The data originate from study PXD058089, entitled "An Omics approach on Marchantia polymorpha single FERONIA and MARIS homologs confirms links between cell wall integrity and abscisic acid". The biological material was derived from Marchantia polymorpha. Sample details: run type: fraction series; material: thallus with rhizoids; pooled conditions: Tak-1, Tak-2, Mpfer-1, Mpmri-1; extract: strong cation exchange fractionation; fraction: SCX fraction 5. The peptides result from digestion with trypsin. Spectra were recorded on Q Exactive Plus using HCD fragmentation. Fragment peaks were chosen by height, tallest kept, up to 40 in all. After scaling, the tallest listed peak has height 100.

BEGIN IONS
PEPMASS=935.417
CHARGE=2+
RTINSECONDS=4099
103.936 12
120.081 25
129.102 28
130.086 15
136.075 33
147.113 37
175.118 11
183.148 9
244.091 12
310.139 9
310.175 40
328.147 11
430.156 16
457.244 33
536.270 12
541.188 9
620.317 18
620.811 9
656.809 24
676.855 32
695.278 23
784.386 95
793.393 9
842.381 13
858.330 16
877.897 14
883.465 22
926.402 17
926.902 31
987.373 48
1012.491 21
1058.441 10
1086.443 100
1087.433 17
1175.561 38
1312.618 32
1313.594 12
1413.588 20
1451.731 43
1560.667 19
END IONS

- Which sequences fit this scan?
  DANEQHYEVPTEFYK (confidence 0.99)

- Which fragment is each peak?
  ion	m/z
imm(F)	120.081
y1-H2O	129.102
y1-NH3	130.086
imm(Y)	136.075
y1	147.113
int. NE	244.091
int. PTE-H2O	310.139
y2	310.175
int. PTE	328.147
b4	430.156
y3	457.244
b5-NH3	541.188
y10++	656.809
b6	695.278
y6	784.386
y13++	842.381
b7	858.330
y14++	877.897
y7	883.465
prec-H2O++	926.402
prec-NH3++	926.902
b8	987.373
y8	1012.491
b9	1086.443
y9	1175.561
y10	1312.618
b12	1413.588
b13	1560.667

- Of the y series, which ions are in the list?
  y1, y2, y3, y6, y7, y8, y9, y10, y13 and y14.

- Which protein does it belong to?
  (S)-coclaurine N-methyltransferase (AXG93_4461s1590, A0A176WPY3), residues 75 to 89.

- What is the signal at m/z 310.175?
  That's y2 at m/z 310.175, in other words the last 2 residues (YK), charge 1+.

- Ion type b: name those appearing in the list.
  b4, b6, b7, b8, b9, b12 and b13.